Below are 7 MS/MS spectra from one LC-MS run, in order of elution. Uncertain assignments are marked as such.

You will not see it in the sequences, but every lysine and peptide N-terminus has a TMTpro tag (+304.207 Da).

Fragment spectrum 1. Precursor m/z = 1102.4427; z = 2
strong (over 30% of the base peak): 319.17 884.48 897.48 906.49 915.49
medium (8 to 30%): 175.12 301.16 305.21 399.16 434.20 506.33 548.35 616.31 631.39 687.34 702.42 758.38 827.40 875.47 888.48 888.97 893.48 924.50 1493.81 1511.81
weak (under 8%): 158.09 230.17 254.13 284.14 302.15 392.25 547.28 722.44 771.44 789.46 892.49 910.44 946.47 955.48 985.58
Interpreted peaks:
158.09,y1-NH3
175.12,y1
301.16,y3-H2O
302.15,y3-NH3
305.21,cleaved tag
319.17,y3
392.25,b1
434.20,y4
547.28,y5
548.35,b2
616.31,y6-H3PO4
631.39,b3-H3PO4
687.34,y7-H3PO4
702.42,b4-H3PO4
758.38,y8-H3PO4
789.46,b5-H3PO4
Candidate: SRT[+79.9663]ASLT[+79.9663]S[+79.9663]AAS[+79.9663]IDGSR
Assignment confidence: 0.60
Other possibilities: SRTAS[+79.9663]LT[+79.9663]S[+79.9663]AAS[+79.9663]IDGSR (0.20); SRT[+79.9663]AS[+79.9663]LTS[+79.9663]AAS[+79.9663]IDGSR (0.10)
Observed mass: 2202.871 Da

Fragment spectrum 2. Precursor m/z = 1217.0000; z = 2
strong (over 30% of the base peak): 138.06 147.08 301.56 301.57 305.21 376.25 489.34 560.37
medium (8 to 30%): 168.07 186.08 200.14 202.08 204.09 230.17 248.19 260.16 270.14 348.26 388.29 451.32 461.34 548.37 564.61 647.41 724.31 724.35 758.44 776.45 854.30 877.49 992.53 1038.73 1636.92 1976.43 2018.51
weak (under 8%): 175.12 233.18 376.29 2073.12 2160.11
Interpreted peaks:
147.08,y1
202.08,internal-SN
260.16,y2
305.21,cleaved tag
348.26,a1
376.25,b1
461.34,a2
489.34,b2
560.37,b3
647.41,b4
758.44,b5-H2O
776.45,b5
877.49,b6
992.53,b7
Candidate: ALASETN[+0.9840]GT[+79.9663]DS[+79.9663]NGSNSSNIQ selected as M+1
Assignment confidence: 0.85
Observed mass: 2431.985 Da (M+1 peak)
Stretches of unproven order: G8-N18

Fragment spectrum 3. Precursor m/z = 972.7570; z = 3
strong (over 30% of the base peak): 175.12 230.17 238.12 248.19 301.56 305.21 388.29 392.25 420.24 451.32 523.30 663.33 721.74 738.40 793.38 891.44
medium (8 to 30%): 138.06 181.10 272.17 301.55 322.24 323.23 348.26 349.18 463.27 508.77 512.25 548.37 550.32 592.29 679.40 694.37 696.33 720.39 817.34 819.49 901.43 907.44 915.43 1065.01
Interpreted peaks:
175.12,y1
272.17,y2
305.21,cleaved tag
392.25,a1
420.24,b1
508.77,y9++
523.30,y5
592.29,b3
663.33,b4
679.40,y6
891.44,b6
Candidate: DGDALDLEES[+79.9663]SSS[+79.9663]EHAERPPGPR selected as M+1
Assignment confidence: 0.15
Other possibilities: DGDALDLEES[+79.9663]S[+79.9663]SSEHAERPPGPR selected as M+1 (0.15); DGDALDLEES[+79.9663]SS[+79.9663]SEHAERPPGPR selected as M+1 (0.15); DGDALDLEESSS[+79.9663]S[+79.9663]EHAERPPGPR selected as M+1 (0.15)
Observed mass: 2915.249 Da (M+1 peak)

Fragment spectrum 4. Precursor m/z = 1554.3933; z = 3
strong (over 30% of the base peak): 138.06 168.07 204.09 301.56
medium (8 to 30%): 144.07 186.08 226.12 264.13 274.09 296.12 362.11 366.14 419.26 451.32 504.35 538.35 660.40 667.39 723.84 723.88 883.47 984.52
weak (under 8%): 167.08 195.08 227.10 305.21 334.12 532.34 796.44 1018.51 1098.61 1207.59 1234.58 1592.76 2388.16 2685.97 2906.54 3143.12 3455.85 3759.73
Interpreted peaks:
305.21,cleaved tag
419.26,b1
451.32,y1
504.35,a2
532.34,b2
538.35,y2
660.40,b3
667.39,y3
796.44,y4
883.47,y5
984.52,y6
1018.51,b6
Candidate: NIQQDN[+0.9840]S[+79.9663]EAGTQPQVQTDGQQTSQSPPSPELTSEESK selected as M+1
Assignment confidence: 0.70
Other possibilities: NIQQ[+0.9840]DNS[+79.9663]EAGTQPQVQTDGQQTSQSPPSPELTSEESK selected as M+1 (0.10)
Observed mass: 4660.158 Da (M+1 peak)

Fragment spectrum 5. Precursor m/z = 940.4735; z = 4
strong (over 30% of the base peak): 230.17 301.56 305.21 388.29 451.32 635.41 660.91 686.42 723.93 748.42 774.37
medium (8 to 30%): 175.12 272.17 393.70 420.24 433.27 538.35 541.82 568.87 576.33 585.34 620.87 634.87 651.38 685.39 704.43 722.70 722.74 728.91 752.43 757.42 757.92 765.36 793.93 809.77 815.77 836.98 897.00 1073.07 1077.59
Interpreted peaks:
305.21,cleaved tag
420.24,b1
451.32,y1
538.35,y2
541.82,b4++
568.87,y5-H3PO4++
576.33,b5-H2O++
585.34,b5++
634.87,b6++
635.41,y3
660.91,y7-H3PO4++
685.39,b7++
704.43,y4-H3PO4
728.91,b8++
748.42,b9-H2O++
757.42,b9++
757.92,b9++ M+1
897.00,b12-H3PO4++
Candidate: DKTESVTSGPLS[+79.9663]PEGS[+79.9663]PSKS[+79.9663]PSK
Assignment confidence: 0.90
Observed mass: 3757.865 Da
Stretches of unproven order: K2-E4, P10-S20

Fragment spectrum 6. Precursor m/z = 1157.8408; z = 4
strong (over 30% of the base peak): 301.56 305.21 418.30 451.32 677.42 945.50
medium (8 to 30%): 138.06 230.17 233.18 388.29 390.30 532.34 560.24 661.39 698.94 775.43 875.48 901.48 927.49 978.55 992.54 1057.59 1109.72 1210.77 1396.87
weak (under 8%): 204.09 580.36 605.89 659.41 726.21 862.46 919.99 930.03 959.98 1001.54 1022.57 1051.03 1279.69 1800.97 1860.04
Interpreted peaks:
305.21,cleaved tag
390.30,a1
418.30,b1
451.32,y1
532.34,b2
560.24,internal-PPSYD
580.36,y2
605.89,y5++
659.41,y3-H2O
661.39,b3
677.42,y3
698.94,y7++
775.43,b4
862.46,b5
875.48,internal-PEKTD
930.03,y11++
945.50,b6-H3PO4
978.55,y12++
1051.03,b13-NH3++
1109.72,y4
1210.77,y5
1396.87,y7
Candidate: LNENST[+79.9663]PEKTDVTPSTTS[+79.9663]PPSYDSVTKPEK selected as M+2
Assignment confidence: 0.30
Other possibilities: LNENST[+79.9663]PEKTDVT[+79.9663]PSTTSPPSYDSVTKPEK selected as M+2 (0.20); LNENSTPEKTDVT[+79.9663]PSTTS[+79.9663]PPSYDSVTKPEK selected as M+2 (0.10); LNENST[+79.9663]PEKTDVTPS[+79.9663]TTSPPSYDSVTKPEK selected as M+2 (0.05)
Observed mass: 4627.334 Da (M+2 peak)

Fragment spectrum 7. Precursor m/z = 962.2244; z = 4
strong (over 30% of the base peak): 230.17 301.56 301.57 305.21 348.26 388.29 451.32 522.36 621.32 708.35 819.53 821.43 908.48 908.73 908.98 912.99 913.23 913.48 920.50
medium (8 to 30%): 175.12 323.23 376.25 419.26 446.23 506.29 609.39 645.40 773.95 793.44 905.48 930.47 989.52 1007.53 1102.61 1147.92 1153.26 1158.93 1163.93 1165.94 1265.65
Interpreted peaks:
305.21,cleaved tag
419.26,b1
451.32,y1
506.29,b2
522.36,y2
609.39,y3
621.32,b3
645.40,y9++
708.35,b4
773.95,y11++
793.44,a5
819.53,y5
821.43,b5
920.50,b6
930.47,b15-H3PO4++
989.52,b7-H2O
1007.53,b7
1102.61,b8-H2O
Candidate: NSDSIVSLPQSDRSS[+79.9663]SSS[+79.9663]QESLNRPLSAK selected as M+1
Assignment confidence: 0.20
Other possibilities: NSDSIVSLPQSDRS[+79.9663]SSSS[+79.9663]QESLNRPLSAK selected as M+1 (0.15); NSDSIVSLPQS[+79.9663]DRSSSSS[+79.9663]QESLNRPLSAK selected as M+1 (0.15); NSDSIVSLPQSDRSS[+79.9663]S[+79.9663]SSQESLNRPLSAK selected as M+1 (0.05)
Observed mass: 3844.868 Da (M+1 peak)

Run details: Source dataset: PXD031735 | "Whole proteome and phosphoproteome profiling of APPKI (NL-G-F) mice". Sample species: Mus musculus. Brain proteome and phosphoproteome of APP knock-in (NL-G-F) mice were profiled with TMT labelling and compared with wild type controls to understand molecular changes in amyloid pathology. Cleavage enzyme: trypsin. Instrument and fragmentation method: Q Exactive HF, HCD.